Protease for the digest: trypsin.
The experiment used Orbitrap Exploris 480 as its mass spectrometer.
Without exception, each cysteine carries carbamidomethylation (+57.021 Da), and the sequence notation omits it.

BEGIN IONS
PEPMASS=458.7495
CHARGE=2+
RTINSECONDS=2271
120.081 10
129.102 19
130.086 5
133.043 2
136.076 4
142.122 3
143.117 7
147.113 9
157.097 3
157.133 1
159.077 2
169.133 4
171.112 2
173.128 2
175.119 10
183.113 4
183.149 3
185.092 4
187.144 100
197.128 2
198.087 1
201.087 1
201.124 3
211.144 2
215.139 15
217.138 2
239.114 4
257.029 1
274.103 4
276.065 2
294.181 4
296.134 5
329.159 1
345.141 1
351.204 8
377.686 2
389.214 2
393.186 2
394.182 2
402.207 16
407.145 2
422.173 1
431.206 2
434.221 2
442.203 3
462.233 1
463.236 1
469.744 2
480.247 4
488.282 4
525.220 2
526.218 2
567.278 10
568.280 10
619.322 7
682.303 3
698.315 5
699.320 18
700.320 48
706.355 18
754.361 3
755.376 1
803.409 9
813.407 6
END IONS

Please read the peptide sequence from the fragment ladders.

Precursor m/z 458.7495 at 2+ works out to 915.484 Da neutral mass.

y-ion ladder, read starting at the C-terminus, from H2O plus a proton (19.018):
y1 175.119: +156.101 = R
y3 389.214: +214.095 = a gap (could be D + V, in either order)
y4 488.282: +99.068 = V
y5 619.322: +131.040 = M
y6 706.355: +87.033 = S
y7 803.409: +97.054 = P
MH+ minus the last y ion: 113.08 = L/I

Combined: LPSMV[214.095 Da]R. These steps give only the mass of each gap. L = Leu or Ile.

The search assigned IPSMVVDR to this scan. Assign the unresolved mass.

Gap 214.095 -> VD (214.095)
Calculated mass 915.485 Da; observed 915.484 Da.

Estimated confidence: 0.99
Fragment assignments: 175.119 [y1], 183.149 [a2], 211.144 [b2], 389.214 [y3], 402.207 [y7++], 488.282 [y4], 619.322 [y5], 706.355 [y6], 803.409 [y7]